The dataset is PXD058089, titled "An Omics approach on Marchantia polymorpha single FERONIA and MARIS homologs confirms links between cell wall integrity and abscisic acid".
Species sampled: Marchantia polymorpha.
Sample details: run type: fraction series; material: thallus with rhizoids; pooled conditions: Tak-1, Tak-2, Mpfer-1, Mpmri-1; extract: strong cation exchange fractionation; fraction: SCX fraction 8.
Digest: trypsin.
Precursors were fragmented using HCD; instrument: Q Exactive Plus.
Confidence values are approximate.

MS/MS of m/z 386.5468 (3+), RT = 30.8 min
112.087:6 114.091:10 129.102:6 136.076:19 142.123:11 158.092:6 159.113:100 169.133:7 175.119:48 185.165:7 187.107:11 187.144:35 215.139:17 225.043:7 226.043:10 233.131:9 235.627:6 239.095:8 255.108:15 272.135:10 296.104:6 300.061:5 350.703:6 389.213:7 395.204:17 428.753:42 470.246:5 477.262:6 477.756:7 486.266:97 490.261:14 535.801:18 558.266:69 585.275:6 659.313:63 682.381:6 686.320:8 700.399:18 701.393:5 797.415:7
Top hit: SVDRPLTVDR (99%)
Elemental formula: C48H84N16O17 | Calculated mass: 1156.6200 Da | Precursor error: -1.3 ppm | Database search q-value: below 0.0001 | Residues whose order the peaks leave open: P5-L6, V8-D9
Matched peaks: {"112.087": "imm(R-NH3)", "158.092": "y1-NH3", "159.113": "a2", "175.119": "y1", "187.107": "b2", "187.144": "internal LT-CO", "215.139": "internal LT", "272.135": "y2-H2O", "350.703": "y6^2", "389.213": "y3", "428.753": "y7^2", "477.262": "y8-H2O^2", "477.756": "y8-NH3^2", "486.266": "y8^2", "490.261": "y4", "535.801": "y9^2", "682.381": "y6-H2O", "700.399": "y6"}